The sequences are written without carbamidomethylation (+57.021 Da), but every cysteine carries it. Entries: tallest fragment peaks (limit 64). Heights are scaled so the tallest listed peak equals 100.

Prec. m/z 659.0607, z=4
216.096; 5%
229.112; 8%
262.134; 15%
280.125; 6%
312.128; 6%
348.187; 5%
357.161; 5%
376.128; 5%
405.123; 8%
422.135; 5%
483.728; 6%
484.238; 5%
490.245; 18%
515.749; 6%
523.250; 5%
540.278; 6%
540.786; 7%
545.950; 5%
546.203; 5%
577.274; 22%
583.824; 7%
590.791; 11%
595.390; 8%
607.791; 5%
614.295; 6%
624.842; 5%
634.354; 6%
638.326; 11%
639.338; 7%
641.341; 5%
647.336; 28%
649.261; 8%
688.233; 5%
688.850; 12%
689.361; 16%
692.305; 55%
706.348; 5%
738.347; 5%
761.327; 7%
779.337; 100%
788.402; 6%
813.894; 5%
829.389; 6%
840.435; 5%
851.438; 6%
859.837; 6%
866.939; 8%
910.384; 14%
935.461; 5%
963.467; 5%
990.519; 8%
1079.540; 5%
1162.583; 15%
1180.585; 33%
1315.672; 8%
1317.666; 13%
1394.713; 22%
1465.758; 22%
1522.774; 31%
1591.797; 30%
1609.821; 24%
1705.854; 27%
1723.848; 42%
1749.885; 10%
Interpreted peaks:
mz,ion
216.096,internal GTG
229.112,b2
262.134,y2
405.123,internal SDSD
483.728,b9^2
490.245,y4
540.278,b10^2
577.274,y5
590.791,b11^2
638.326,b12-H2O^2
647.336,b12^2
688.850,b13-H2O^2
689.361,b13-NH3^2
692.305,y6
761.327,y7-H2O
779.337,y7
829.389,b8
910.384,y8
1079.540,b10
1162.583,b11-H2O
1180.585,b11
1394.713,b13
1465.758,b14
1522.774,b15
1591.797,b16-H2O
1609.821,b16
1705.854,b17-H2O
1723.848,b17
Peptide matches:
1. DLGTGKEQHITITAGSNMSDSDIDK (prob. 0.99)
Elemental formula: C107H177N31O44S | Precursor error: -5.7 ppm | Matched intensity: 73% | Backbone bonds with an ion: 16 of 24 | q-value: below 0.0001 | Measured neutral mass: 2632.214 Da | Order not fixed by the main ion series: D1-L2, G3-Q8, D22-I23, D24-K25

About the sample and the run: For digestion, trypsin was used.